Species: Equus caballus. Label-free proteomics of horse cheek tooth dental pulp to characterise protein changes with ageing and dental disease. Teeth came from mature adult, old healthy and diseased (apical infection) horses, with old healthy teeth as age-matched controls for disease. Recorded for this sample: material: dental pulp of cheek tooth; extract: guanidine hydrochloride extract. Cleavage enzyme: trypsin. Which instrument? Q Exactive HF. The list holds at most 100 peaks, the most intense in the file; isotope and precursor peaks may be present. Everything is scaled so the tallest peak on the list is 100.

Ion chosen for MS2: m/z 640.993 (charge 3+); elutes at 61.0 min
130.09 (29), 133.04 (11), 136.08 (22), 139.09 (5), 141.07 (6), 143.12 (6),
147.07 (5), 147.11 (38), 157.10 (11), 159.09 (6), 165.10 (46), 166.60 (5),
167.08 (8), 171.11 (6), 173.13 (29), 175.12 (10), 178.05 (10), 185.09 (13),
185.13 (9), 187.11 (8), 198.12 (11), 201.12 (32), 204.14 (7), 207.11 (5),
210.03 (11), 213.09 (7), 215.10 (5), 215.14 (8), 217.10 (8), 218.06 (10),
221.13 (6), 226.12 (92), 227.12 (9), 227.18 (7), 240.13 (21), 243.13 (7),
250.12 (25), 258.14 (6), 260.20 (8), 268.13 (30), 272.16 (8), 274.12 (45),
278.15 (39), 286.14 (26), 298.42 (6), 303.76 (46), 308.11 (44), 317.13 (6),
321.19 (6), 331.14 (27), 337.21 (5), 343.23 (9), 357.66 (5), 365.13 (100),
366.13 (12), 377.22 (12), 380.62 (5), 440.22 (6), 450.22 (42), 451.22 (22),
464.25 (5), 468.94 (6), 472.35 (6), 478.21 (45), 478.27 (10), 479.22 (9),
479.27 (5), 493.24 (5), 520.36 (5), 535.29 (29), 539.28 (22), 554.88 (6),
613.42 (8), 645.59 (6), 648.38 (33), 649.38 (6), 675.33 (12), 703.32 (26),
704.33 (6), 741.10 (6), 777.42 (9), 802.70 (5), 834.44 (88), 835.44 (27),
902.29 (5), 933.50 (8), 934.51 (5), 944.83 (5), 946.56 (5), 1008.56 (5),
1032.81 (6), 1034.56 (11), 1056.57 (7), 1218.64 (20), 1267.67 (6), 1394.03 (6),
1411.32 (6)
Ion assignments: 147.11 y(1), 278.15 y(2), 377.22 y(3), 478.27 y(4), 535.29 y(5), 648.38 y(6), 777.42 y(7), 834.44 y(8), 933.50 y(9), 1034.56 y(10), 1218.64 y(12), 308.11 b(2), 365.13 b(3), 478.21 b(4), 703.32 b(6), 130.09 y(1)-NH3, 450.22 a(4), 675.33 a(6), 240.13 int TVG-H2O, 258.14 int TVG, 268.13 int PST-H2O, 272.16 int LGT, 286.14 int PST, 331.14 int C(cam)GL, 133.04 Imm-C(cam), 366.13 b(3) 13C, 451.22 a(4) 13C, 479.22 b(4) 13C, 479.27 y(4) 13C, 649.38 y(6) 13C, 704.33 b(6) 13C, 835.44 y(8) 13C, 934.51 y(9) 13C
Shortlist:
1. FC(cam)GLPQPSTVGELGTVMK - 99%
Mods: carbamidomethylation on C2 | Chemical formula: C84H137N21O26S2 | Backbone bonds with an ion: 14 of 17 | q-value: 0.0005 | Protein: Myeloperoxidase (MPO, F7BZ88) | Location: 579-596 | Organism: Equus caballus | Neutral mass: 1919.957 Da | Residues whose order the peaks leave open: F1-C2, P5-Q6, P7-S8